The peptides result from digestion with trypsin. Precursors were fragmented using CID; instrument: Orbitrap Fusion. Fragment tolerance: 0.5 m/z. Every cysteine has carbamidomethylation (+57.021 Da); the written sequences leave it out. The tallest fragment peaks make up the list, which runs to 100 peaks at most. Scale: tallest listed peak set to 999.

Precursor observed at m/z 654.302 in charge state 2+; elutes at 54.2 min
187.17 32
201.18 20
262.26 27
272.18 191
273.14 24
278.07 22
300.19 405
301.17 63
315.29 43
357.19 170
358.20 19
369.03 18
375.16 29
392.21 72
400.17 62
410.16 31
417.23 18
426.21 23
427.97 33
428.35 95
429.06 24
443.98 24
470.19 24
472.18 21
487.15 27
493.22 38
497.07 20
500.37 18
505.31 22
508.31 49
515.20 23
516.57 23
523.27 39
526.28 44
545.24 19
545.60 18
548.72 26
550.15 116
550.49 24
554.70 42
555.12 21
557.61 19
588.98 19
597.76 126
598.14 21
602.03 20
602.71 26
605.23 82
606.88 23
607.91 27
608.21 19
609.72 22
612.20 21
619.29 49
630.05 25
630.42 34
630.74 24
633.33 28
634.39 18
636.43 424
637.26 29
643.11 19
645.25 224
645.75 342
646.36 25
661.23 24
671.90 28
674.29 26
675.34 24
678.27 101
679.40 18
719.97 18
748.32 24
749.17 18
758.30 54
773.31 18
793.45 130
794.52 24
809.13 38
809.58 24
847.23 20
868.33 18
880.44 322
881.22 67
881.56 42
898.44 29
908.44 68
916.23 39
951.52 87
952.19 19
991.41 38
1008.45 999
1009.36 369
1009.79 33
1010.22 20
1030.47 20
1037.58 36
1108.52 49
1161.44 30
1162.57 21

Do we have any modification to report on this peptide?
No modification to report.

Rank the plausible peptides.
LWGASDQGTNMK
Reliability: 99%

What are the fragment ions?
a2	272.18
y2	278.07
b2	300.19
b3	357.19
b3+i	358.20
y3-NH3	375.16
y3	392.21
a4	400.17
b4-H2O	410.16
b4	428.35
y4	493.22
b5	515.20
y5	550.15
y11²⁺	597.76
b6-H2O	612.20
b6	630.42
precursor-H2O²⁺	645.25
y6	678.27
y6+i	679.40
b7	758.30
y7	793.45
y7+i	794.52
y8	880.44
b9-H2O	898.44
y9	951.52
y10-NH3	991.41
y10	1008.45
y10+i	1009.36
b10	1030.47
b11	1161.44
b11+i	1162.57

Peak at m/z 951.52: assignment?
The m/z 951.52 peak is y9, meaning the last 9 residues (ASDQGTNMK), charge 1+.

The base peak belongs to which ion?
m/z 1008.45 is due to y10, that is, the last 10 residues (GASDQGTNMK), charge 1+.

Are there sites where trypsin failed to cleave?
No missed sites.